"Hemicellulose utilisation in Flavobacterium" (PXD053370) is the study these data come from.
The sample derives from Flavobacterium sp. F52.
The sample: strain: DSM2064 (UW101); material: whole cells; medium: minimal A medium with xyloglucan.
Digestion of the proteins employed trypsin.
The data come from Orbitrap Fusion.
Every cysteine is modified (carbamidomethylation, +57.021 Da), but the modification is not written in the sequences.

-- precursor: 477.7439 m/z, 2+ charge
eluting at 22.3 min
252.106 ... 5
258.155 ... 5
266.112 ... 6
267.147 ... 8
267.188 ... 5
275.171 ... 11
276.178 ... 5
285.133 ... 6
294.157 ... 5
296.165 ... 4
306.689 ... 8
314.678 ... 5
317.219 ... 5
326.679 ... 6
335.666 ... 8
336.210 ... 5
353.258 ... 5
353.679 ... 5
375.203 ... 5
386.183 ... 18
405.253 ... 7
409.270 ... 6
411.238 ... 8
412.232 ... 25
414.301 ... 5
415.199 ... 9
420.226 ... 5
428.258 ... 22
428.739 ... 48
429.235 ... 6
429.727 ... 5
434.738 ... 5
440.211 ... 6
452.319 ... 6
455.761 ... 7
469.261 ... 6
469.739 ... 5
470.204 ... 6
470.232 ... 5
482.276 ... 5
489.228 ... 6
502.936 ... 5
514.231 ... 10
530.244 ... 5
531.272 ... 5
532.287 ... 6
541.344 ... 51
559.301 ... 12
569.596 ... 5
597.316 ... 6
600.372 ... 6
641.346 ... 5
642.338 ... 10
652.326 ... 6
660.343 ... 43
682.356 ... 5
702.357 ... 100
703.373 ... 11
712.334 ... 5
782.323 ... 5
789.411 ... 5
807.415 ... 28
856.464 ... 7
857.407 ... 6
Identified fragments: {"y2 +QK": 275.17, "y3 +H": 412.23, "y4 +F": 559.30, "y5 +T": 660.34, "y6 +F": 807.42, "y5-H2O": 642.34, "y6-H2O": 789.41, "a2": 267.15, "internal-TFH": 386.18}
Possible peptides: {"FFTFHQK": "99%"}
Elemental formula: C48H63N11O10
Matched intensity: 24%
Bonds covered: 5 of 6
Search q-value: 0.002
Residues whose order the peaks leave open: Q6-K7